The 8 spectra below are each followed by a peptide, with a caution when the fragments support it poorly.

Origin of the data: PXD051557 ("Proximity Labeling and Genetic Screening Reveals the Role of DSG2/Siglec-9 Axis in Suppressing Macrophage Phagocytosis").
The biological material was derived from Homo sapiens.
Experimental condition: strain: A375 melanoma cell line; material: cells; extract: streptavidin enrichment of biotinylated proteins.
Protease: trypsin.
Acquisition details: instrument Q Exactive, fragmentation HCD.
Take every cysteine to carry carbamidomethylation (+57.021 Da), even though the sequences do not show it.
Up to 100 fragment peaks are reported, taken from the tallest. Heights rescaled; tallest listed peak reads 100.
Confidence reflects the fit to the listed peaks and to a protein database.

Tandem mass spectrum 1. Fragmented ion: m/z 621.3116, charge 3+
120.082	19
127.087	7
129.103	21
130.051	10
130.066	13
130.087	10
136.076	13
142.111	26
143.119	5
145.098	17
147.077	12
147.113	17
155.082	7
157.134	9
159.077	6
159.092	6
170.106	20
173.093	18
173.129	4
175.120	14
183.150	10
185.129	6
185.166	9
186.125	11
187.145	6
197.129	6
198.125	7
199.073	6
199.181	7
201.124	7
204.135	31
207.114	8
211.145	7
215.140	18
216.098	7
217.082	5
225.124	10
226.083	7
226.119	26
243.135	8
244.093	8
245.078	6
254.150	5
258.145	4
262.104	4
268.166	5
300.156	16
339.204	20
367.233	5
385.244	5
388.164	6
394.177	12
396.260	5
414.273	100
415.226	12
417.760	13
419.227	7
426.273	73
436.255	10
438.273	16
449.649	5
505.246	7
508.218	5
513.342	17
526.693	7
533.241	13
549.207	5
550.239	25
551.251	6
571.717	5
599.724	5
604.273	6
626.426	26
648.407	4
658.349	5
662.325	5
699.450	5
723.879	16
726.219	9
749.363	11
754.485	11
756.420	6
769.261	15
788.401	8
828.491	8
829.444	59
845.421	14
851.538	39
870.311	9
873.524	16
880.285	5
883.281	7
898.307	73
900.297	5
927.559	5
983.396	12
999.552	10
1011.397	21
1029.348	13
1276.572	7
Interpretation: ATNESEDEIPQLVPIGK with a sodium ion in place of a proton (+21.982 Da) (unlocalised) [90%]
Identified fragments:
mz,ion
129.103,y_1-H2O
130.087,y_1-NH3
145.098,a_2
147.113,y_1
155.082,b_2-H2O
173.093,b_2
183.150,internal-IP-CO
186.125,y_2-H2O
197.129,internal-VP
198.125,internal-PQ-CO
199.073,internal-ES-H2O
204.135,y_2
211.145,internal-IP
215.140,internal-EI-CO
216.098,internal-TN
217.082,internal-ES
225.124,internal-EI-H2O
226.083,internal-NE-H2O
226.119,internal-PQ
243.135,internal-EI
244.093,internal-NE
245.078,internal-DE
268.166,internal-PIG
339.204,internal-IPQ
367.233,internal-VPIG
396.260,y_4-H2O
414.273,y_4
417.760,y_8-NH3++
426.273,y_8++
438.273,internal-PQLV
513.342,y_5
626.426,y_6
648.407,internal-PQLVPI
723.879,y_13++
754.485,y_7
769.261,b_7
788.401,y_14++
845.421,y_15++
851.538,y_8
870.311,a_8
898.307,b_8
983.396,a_9
1011.397,b_9

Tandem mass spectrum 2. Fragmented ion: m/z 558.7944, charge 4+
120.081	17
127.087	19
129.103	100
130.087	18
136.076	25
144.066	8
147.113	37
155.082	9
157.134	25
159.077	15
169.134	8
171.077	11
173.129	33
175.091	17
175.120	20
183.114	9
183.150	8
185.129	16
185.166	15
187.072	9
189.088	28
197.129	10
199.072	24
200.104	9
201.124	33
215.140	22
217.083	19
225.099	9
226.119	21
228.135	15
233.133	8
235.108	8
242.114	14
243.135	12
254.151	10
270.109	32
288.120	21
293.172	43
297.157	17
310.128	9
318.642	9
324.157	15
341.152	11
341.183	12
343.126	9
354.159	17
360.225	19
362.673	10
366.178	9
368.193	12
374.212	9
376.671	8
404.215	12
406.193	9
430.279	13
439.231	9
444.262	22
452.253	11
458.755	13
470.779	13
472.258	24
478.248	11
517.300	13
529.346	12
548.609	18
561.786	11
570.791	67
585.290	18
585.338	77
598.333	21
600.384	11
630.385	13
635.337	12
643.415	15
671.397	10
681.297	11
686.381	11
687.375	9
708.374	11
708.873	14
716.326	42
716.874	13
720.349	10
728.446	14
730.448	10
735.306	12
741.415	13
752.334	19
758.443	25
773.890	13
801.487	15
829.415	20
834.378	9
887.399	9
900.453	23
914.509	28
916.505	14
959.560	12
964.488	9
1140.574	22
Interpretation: IN(deam)HSNNAIVKPPEMTPQAAAK [50%]; INHSN(deam)NAIVKPPEMTPQAAAK [25%]; INHSNN(deam)AIVKPPEMTPQAAAK [15%]
The doubt is over which residue is modified.
Identified fragments (top candidate):
mz,ion
129.103,y_1-H2O
130.087,y_1-NH3
147.113,y_1
201.124,a_2
293.172,y_6++
297.157,internal-PQA
324.157,internal-PPE
341.152,b_6++
360.225,y_4
366.178,b_3
368.193,internal-PQAA
376.671,b_7++
439.231,internal-PQAAA
452.253,internal-KPPE
561.786,y_11-H2O++
570.791,y_11++
585.338,y_6
635.337,b_12-NH3++
681.297,b_6
686.381,y_7
708.374,b_13++
708.873,b_13++ 13C
735.306,b_7-NH3
752.334,b_7
773.890,b_14++
964.488,b_9
1140.574,y_11

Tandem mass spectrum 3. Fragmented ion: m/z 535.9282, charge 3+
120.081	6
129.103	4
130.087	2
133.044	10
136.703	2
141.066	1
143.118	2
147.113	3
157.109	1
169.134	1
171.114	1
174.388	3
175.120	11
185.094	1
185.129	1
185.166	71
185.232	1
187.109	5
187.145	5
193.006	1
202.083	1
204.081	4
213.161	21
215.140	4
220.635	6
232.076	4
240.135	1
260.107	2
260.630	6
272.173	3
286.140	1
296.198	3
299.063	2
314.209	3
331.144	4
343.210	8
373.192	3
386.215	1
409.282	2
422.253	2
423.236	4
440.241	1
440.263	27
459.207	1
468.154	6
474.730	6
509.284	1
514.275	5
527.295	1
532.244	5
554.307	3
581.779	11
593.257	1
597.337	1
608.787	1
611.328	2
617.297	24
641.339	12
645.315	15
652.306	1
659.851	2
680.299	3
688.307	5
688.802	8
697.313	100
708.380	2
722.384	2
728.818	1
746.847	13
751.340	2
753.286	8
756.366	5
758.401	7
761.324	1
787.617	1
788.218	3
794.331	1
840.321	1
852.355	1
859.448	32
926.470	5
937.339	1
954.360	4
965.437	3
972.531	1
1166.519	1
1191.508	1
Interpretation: LVCAVDAVDSNPPAR plus a sodium ion in place of a proton (+21.982 Da), site not determined [90%]
Identified fragments:
mz,ion
133.044,immonium C(cam)
143.118,internal-AV-CO
157.109,y_1-H2O
171.114,internal-AV
175.120,y_1
185.166,a_2
202.083,internal-SN
204.081,internal-CA-CO
213.161,b_2
220.635,y_4++
232.076,internal-CA
260.107,internal-VC
286.140,internal-AVD
331.144,internal-VCA
343.210,y_3
373.192,b_3
422.253,y_4-H2O
423.236,y_4-NH3
440.263,y_4
468.154,internal-CAVD(na)
532.244,y_10++
554.307,y_5
581.779,y_11++
608.787,y_12-NH3++
617.297,y_12++
641.339,y_6
688.307,y_13-H2O++
688.802,y_13-NH3++
697.313,y_13++
746.847,y_14++
751.340,b_7
756.366,y_7
926.470,y_9
965.437,b_9
1166.519,b_11

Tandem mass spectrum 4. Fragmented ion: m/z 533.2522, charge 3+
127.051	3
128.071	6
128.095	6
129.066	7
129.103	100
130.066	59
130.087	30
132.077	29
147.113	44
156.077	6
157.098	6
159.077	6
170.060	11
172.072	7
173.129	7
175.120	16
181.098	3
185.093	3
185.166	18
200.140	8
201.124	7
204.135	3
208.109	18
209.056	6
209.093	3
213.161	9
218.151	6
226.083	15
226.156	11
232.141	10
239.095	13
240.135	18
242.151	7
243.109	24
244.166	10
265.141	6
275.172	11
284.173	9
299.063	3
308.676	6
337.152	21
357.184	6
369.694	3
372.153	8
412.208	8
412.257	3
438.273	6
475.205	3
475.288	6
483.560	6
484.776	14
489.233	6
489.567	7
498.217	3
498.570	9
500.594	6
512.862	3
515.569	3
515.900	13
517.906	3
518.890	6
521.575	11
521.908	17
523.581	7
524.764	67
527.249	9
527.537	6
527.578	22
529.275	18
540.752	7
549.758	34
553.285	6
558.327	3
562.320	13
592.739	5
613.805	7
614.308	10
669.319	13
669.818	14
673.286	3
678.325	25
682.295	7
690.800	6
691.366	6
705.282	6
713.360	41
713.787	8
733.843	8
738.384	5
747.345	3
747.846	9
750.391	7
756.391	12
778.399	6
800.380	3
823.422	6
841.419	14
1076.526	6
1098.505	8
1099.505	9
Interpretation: NQEKPSNSESSLGAK, carrying a sodium ion in place of a proton (+21.982 Da) at an undetermined site [90%]
Identified fragments:
mz,ion
129.103,y_1-H2O
130.087,y_1-NH3
147.113,y_1
200.140,y_2-H2O
201.124,y_2-NH3
218.151,y_2
226.083,b_2-NH3
242.151,internal-LGA
243.109,b_2
275.172,y_3
372.153,b_3
475.288,y_5
527.249,prec-H2O+++
527.578,prec-NH3+++
540.752,y_11-H2O++
549.758,y_11++
562.320,y_6
613.805,y_12++
614.308,y_12++ 13C
669.319,y_13-H2O++
669.818,y_13-NH3++
678.325,y_13++
682.295,b_13-NH3++
690.800,b_13++
733.843,y_14-NH3++
800.380,y_8
1098.505,y_11
1099.505,y_11 13C

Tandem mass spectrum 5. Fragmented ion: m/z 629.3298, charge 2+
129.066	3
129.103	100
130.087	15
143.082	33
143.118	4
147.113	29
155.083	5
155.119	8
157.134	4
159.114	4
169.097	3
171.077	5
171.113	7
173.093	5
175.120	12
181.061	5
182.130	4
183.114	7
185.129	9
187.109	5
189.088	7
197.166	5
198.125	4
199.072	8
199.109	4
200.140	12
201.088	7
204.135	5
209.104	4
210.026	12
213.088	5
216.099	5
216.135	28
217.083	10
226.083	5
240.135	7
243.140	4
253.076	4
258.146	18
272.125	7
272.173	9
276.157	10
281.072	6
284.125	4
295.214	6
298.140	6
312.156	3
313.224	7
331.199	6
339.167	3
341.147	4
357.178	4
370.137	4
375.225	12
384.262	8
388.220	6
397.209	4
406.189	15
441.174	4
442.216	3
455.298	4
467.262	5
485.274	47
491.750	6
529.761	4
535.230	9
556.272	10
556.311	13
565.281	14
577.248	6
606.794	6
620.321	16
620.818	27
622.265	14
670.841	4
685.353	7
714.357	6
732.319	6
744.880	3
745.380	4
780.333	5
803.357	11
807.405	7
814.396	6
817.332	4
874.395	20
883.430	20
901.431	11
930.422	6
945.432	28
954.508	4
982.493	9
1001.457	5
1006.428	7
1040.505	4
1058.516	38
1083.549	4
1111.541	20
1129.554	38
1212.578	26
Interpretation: KALAAAGYDVEK + a sodium ion in place of a proton (+21.982 Da) (site open) [90%]
Identified fragments:
mz,ion
129.103,y_1-H2O
130.087,y_1-NH3
147.113,y_1
182.130,b_2-H2O
183.114,b_2-NH3
200.140,b_2
258.146,y_2-H2O
276.157,y_2
295.214,b_3-H2O
313.224,b_3
375.225,y_3
384.262,b_4
442.216,b_9++
455.298,b_5
491.750,b_10++
529.761,y_10++
556.272,b_11++
565.281,y_11++
620.321,prec-H2O++
620.818,prec-NH3++
732.319,y_6
803.357,y_7
874.395,y_8
883.430,b_9
945.432,y_9
954.508,a_10
982.493,b_10
1040.505,y_10-H2O
1058.516,y_10
1083.549,a_11
1111.541,b_11
1129.554,y_11

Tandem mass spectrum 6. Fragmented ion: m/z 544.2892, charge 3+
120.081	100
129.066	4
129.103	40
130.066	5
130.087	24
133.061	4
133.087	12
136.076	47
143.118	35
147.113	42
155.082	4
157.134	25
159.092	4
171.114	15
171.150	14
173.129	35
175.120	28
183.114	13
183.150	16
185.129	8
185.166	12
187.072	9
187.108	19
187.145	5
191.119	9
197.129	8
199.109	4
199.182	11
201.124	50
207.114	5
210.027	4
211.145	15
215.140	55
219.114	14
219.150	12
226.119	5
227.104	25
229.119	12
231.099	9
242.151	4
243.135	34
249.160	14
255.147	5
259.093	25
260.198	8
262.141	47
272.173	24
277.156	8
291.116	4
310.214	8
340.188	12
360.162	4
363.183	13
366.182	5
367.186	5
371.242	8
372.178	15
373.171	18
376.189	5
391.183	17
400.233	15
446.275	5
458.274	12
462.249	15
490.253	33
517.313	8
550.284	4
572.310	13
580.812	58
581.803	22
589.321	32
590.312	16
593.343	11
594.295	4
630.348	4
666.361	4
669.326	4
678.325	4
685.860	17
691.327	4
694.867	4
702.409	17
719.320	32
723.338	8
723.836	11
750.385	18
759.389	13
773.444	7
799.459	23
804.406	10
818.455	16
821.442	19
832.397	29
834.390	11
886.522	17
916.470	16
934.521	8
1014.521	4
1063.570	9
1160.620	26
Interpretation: IEEVPELPLVVEDK with a sodium ion in place of a proton (+21.982 Da) (unlocalised) [90%]
Identified fragments:
mz,ion
129.103,y_1-H2O
130.087,y_1-NH3
147.113,y_1
215.140,a_2
243.135,b_2
262.141,y_2
310.214,internal-PLV
372.178,b_3
373.171,y_3-H2O
391.183,y_3
400.233,y_7++
490.253,y_4
550.284,b_5-H2O
572.310,internal-PE(na)LPL
580.812,y_10++
589.321,y_5
630.348,y_11++
685.860,y_12-H2O++
691.327,a_6
694.867,y_12++
702.409,y_6
719.320,b_6
750.385,y_13-H2O++
759.389,y_13++
799.459,y_7
1063.570,y_9
1160.620,y_10

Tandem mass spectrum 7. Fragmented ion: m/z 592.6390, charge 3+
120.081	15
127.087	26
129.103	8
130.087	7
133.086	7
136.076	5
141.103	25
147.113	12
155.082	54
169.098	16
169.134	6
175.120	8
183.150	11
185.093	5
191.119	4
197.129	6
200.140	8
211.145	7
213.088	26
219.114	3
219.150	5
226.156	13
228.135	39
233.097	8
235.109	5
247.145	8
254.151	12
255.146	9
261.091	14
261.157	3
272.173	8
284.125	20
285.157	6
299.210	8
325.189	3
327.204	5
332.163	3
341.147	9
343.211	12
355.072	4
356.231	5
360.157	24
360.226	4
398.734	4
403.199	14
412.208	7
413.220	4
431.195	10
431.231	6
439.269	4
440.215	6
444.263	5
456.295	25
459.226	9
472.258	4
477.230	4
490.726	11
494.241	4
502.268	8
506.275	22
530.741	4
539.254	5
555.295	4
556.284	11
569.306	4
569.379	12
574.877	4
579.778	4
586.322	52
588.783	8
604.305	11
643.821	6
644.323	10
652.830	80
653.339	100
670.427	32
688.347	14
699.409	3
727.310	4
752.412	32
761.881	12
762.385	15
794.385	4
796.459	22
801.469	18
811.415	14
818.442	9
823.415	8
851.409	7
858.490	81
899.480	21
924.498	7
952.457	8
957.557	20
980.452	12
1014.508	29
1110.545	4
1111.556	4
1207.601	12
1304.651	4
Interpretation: GPVFAPPYEPLPENVK and a sodium ion in place of a proton (+21.982 Da), position not fixed by the fragments [90%]
Identified fragments:
mz,ion
120.081,immonium F
127.087,a_2
129.103,y_1-H2O
130.087,y_1-NH3
136.076,immonium Y
147.113,y_1
155.082,b_2
226.156,a_3
254.151,b_3
341.147,internal-PEN
360.226,y_3
398.734,y_7++
413.220,internal-FAPP
440.215,internal-PENV
444.263,a_5
459.226,internal-E(na)PLP
472.258,b_5
569.306,b_6
586.322,y_5
604.305,y_10++
643.821,y_11-H2O++
644.323,y_11-NH3++
652.830,y_11++
688.347,y_12++
699.409,y_6
761.881,y_13++
762.385,y_13++ 13C
796.459,y_7
811.415,y_14++
952.457,a_9
980.452,b_9
1110.545,y_9
1111.556,y_9 13C
1207.601,y_10
1304.651,y_11

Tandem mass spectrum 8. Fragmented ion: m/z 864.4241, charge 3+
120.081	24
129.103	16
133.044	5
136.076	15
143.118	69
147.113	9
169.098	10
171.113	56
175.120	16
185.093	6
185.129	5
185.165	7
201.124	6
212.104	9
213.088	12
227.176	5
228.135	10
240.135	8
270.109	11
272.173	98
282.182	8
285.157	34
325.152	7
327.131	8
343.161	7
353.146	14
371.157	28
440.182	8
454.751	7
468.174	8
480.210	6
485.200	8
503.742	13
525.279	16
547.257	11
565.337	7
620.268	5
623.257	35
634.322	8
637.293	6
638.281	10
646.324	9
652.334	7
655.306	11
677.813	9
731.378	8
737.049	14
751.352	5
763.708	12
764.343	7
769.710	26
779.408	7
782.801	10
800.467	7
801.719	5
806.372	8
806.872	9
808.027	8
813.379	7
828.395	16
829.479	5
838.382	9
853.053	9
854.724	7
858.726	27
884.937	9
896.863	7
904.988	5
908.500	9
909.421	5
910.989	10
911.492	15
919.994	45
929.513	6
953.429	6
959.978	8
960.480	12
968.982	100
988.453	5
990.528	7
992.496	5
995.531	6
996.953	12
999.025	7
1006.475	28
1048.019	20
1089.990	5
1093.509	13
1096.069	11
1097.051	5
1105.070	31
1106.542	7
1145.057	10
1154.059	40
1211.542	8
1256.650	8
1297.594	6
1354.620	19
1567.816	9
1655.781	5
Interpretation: GLNPDGTPALSTLGGFSPASKPSS(ph)PR [90%]; GLNPDGTPALSTLGGFSPASKPS(ph)SPR [5%]
The doubt is over which residue is modified.
Mass error: +2.9 ppm | Stretches of unproven order: G1-L2, P4-D5, G6-T7, P8-A9, S11-L13, G15-F16, P22-S24
Identified fragments (top candidate):
mz,ion
120.081,immonium F
143.118,a_2
169.098,internal-PA
171.113,b_2
175.120,y_1
185.093,internal-SP
185.129,internal-AL
201.124,internal-LS
212.104,internal-NP
213.088,internal-PD
228.135,internal-LN
270.109,internal-PDG
272.173,y_2
282.182,internal-PAL
285.157,b_3
327.131,internal-NPD
343.161,internal-SPAS
371.157,internal-PDGT
454.751,y_9-H3PO4++
480.210,b_5-NH3
503.742,y_9++
525.279,y_5-H3PO4
547.257,y_10++
623.257,y_5
637.293,b_7-H2O
638.281,b_7-NH3
655.306,b_7
677.813,y_13++
751.352,y_6
769.710,y_23+++
779.408,y_16-H3PO4++
806.372,b_9-NH3
828.395,y_16++
838.382,y_7
884.937,y_17++
908.500,y_9-H3PO4
909.421,y_8
919.994,y_19-H3PO4++
959.978,y_19-H2O++
960.480,y_19-H2O++ 13C
968.982,y_19++
995.531,y_10-H3PO4
999.025,y_21-H3PO4++
1006.475,y_9
1048.019,y_21++
1093.509,y_10
1105.070,y_23-H3PO4++
1106.542,b_12-H2O
1145.057,y_23-H2O++
1154.059,y_23++
1256.650,y_13-H3PO4
1297.594,y_12
1354.620,y_13
1655.781,y_16